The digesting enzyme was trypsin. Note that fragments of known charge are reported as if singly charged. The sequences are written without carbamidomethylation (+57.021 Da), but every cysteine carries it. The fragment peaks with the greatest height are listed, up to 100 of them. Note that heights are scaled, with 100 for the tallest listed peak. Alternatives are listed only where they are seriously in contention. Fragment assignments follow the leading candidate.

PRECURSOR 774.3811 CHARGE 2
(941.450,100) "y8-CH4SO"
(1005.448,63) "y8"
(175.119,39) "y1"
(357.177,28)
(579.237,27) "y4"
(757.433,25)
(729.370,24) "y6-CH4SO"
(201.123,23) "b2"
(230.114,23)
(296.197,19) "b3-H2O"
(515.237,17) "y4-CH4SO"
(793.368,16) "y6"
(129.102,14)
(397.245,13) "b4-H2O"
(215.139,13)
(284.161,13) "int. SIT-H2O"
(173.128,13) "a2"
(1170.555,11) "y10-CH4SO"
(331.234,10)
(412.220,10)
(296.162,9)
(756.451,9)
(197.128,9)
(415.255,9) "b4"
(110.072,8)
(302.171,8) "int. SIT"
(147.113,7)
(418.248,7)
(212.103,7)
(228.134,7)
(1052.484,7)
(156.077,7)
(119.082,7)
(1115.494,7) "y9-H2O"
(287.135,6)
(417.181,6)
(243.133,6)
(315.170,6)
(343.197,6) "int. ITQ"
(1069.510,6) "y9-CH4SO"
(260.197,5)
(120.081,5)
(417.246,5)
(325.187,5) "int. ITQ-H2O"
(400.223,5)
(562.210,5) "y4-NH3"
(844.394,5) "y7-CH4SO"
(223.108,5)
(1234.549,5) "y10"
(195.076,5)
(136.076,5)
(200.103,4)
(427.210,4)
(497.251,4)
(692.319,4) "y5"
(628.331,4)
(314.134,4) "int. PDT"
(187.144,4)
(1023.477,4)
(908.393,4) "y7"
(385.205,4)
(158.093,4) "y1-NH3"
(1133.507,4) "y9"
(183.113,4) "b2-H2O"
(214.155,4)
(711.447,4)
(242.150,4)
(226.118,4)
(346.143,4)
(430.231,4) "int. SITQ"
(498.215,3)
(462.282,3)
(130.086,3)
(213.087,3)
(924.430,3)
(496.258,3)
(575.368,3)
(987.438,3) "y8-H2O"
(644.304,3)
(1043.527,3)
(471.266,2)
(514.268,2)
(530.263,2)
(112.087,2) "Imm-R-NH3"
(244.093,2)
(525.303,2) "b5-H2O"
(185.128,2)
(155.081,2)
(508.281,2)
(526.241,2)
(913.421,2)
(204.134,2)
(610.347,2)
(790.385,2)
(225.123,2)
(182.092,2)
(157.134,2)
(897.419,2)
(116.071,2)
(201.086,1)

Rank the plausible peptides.
LSITQPDTLPM[Oxidation]CR
P(correct): 99%

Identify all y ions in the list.
y1, y4, y5, y6, y7, y8, y9 and y10.

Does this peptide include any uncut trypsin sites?
Missed cleavages: none.